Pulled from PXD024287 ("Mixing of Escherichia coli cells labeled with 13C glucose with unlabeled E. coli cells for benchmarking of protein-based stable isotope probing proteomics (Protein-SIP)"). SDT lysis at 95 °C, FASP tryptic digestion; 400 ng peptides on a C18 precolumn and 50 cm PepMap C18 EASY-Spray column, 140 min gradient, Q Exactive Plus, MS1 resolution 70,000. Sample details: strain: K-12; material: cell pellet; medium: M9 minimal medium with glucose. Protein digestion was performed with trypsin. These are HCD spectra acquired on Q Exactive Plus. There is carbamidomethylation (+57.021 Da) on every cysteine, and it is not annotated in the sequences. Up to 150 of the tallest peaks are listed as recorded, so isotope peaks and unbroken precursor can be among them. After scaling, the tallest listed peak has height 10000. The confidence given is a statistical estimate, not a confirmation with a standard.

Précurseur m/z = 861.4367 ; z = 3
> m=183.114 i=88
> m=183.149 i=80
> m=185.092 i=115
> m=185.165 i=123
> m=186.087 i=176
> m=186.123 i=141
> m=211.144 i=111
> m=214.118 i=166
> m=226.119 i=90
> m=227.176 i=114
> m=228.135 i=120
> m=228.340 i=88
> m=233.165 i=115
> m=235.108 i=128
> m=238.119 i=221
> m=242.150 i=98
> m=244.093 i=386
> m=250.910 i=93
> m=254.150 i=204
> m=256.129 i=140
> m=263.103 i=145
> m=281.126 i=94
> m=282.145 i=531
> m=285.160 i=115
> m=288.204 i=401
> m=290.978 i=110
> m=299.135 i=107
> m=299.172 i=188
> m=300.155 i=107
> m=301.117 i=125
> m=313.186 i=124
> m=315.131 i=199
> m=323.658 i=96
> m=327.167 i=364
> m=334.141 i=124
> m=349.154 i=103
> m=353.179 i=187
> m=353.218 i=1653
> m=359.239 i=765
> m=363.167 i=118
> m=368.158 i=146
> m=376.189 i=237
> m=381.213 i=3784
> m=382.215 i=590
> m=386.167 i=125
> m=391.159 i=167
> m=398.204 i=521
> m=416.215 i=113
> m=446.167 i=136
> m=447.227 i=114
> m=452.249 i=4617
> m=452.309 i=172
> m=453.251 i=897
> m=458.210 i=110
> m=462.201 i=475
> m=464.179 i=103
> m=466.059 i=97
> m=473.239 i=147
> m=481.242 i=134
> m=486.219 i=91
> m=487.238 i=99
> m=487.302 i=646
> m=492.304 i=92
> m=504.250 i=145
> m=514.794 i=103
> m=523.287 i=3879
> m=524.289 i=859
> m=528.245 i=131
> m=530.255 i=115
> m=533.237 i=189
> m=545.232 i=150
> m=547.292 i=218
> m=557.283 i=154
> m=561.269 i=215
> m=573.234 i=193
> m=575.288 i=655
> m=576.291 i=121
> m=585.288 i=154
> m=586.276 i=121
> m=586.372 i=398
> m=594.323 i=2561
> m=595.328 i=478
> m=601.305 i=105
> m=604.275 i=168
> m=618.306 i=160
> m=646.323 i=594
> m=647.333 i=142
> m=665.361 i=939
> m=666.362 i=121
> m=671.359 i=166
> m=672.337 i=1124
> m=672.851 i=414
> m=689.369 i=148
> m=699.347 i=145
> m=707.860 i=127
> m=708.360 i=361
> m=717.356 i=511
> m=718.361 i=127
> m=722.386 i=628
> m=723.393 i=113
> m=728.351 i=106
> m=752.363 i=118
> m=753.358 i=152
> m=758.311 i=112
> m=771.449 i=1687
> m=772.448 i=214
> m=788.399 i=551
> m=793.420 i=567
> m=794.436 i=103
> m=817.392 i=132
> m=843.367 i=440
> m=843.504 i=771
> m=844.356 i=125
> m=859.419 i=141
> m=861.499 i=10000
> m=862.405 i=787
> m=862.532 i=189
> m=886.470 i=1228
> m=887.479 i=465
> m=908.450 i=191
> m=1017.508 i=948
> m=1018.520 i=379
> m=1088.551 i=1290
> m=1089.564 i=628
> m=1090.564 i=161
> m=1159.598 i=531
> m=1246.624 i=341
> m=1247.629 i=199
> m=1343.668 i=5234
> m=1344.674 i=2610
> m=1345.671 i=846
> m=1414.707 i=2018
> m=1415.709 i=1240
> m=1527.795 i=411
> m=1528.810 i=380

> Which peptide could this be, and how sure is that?
[Gln->pyro-Glu]-QAVVAAAAGADFIAPSAAMDGQVQAIR
Match confidence: 0.99

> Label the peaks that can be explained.
185.092 PS internal, 186.087 GQ internal, 214.118 AAA internal, 228.135 QV internal, 235.108 DF-CO internal, 238.119 APS-H2O internal, 242.150 VAA internal, 244.093 GAD internal, 254.150 a3, 256.129 APS internal, 263.103 DF internal, 282.145 b3, 288.204 y2, 299.172 VQA internal, 301.117 DGQ internal, 313.186 QAI internal, 315.131 AGAD internal, 327.167 APSA internal, 334.141 ADF internal, 353.218 a4, 359.239 y3, 376.189 DFI internal, 381.213 b4, 382.215 b4 M+1, 391.159 GADF internal, 447.227 ADFI internal, 452.249 b5, 453.251 b5 M+1, 487.302 y4, 523.287 b6, 524.289 b6 M+1, 573.234 PSAAMD internal, 586.372 y5, 594.323 b7, 595.328 b7 M+1, 665.361 b8, 666.362 b8 M+1, 672.337 y13++, 699.347 y14-NH3++, 707.860 y14++, 722.386 b9, 723.393 b9 M+1, 771.449 y7, 772.448 y7 M+1, 793.420 b10, 886.470 y8, 887.479 y8 M+1, 908.450 b11, 1017.508 y9, 1088.551 y10, 1159.598 y11, 1246.624 y12, 1247.629 y12 M+1, 1343.668 y13, 1344.674 y13 M+1, 1345.671 y13 M+2, 1414.707 y14, 1415.709 y14 M+1, 1527.795 y15, 1528.810 y15 M+1